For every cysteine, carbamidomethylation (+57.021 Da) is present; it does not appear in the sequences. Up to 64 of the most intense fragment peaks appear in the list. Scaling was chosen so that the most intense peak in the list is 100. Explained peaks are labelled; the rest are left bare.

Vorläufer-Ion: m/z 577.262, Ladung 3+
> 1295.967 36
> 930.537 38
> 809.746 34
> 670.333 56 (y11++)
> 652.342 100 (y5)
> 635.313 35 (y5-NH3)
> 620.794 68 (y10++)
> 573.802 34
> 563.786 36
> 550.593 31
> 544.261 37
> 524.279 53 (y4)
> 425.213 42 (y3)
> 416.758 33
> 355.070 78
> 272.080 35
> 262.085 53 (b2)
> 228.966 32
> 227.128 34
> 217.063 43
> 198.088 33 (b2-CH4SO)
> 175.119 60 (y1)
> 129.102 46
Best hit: M[Oxidation]NEVDEESKQVSYR [0.99]
Elemental formula: C70H112N20O29S; Matched intensity: 48%; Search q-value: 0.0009; Measured neutral mass: 1728.764 Da; Order not shown by the fragments: M1-N2, D5-K9, S12-Y13

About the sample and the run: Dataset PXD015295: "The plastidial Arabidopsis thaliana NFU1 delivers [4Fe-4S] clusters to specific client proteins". Species sampled: Arabidopsis thaliana. Experimental condition: material: seedlings; time: 14 days; extract: anti-GFP co-immunoprecipitate. Peptides were produced with trypsin as the protease. The data come from Q Exactive. Processing: isotope clusters collapsed and converted to charge 1; other peaks left as measured.